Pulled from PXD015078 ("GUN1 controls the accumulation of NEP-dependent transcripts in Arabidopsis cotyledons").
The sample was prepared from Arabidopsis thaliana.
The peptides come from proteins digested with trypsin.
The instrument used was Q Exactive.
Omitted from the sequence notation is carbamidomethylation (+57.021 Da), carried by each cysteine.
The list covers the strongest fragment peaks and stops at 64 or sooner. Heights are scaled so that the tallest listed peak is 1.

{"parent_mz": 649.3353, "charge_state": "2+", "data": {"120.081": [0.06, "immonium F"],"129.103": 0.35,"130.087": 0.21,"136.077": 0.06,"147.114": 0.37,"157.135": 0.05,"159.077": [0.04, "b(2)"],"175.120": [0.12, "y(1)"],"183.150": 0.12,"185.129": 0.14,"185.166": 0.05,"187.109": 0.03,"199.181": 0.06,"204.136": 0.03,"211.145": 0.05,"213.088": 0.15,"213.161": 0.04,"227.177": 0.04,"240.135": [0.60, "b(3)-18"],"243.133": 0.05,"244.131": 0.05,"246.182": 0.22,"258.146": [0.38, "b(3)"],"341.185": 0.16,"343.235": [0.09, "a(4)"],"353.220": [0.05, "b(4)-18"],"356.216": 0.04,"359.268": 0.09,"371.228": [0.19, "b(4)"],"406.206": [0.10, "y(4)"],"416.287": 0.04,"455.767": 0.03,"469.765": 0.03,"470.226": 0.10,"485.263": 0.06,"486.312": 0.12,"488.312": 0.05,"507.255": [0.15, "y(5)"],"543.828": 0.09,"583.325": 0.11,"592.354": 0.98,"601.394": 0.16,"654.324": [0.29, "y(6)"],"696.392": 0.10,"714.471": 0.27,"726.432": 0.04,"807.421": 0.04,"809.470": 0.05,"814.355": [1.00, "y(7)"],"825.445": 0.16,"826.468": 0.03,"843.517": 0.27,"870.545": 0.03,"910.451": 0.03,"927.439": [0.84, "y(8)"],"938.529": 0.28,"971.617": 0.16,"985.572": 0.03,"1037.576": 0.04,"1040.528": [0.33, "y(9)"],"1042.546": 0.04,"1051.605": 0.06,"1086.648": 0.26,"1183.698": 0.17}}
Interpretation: ASVIICFTSSGR
Assignment confidence: firm
Modified residues: only the fixed ones; Calculated mass: 1296.6496 Da; Precursor error: +4.9 ppm; Residues whose order the peaks leave open: A1-S2, S9-G11